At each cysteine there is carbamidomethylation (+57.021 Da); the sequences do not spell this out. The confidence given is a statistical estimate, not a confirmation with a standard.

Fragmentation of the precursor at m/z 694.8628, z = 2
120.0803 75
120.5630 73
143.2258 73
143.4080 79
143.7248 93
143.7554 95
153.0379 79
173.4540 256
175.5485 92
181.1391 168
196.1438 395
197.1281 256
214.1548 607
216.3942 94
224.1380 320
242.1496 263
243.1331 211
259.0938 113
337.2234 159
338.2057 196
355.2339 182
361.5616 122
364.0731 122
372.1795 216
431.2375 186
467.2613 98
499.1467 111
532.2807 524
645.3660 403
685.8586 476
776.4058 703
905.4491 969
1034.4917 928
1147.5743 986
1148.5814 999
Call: QLLEEMLTSYR[Label:13C(6)] (almost certain, 99%)
Modifications: a heavy SILAC label on R11 | Calculated monoisotopic mass: 1387.7113 Da | Error: -0.2 ppm | Share of listed intensity explained: 80% | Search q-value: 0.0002 | Source protein: Protein phosphatase 1B (PPM1B, O75688) | Location: 409-419 | Taxon: Homo sapiens | Precursor neutral mass: 1387.711 Da | Order not fixed by the main ion series: Q1-L2, S9-Y10
Peak identities: 181.1391 [y1] | 431.2375 [y3] | 532.2807 [y4] | 645.3660 [y5] | 776.4058 [y6] | 905.4491 [y7] | 1034.4917 [y8] | 1147.5743 [y9] | 242.1496 [b2] | 355.2339 [b3] | 224.1380 [b2-H2O] | 337.2234 [b3-H2O] | 338.2057 [b3-NH3] | 214.1548 [a2] | 685.8586 [precursor-H2O^2] | 243.1331 [int LE] | 259.0938 [int EE] | 372.1795 [int LEE] | 1148.5814 [y9 M+1]

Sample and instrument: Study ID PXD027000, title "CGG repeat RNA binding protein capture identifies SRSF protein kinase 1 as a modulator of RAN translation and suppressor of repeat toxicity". The sample analysed here came from Homo sapiens. Sample details: strain: HEK293T; material: cells; extract: FLAG pull-down of PP7-tagged RNA. Peptides were generated by digestion with trypsin. Fragmentation was carried out by HCD, with Orbitrap Fusion as the instrument.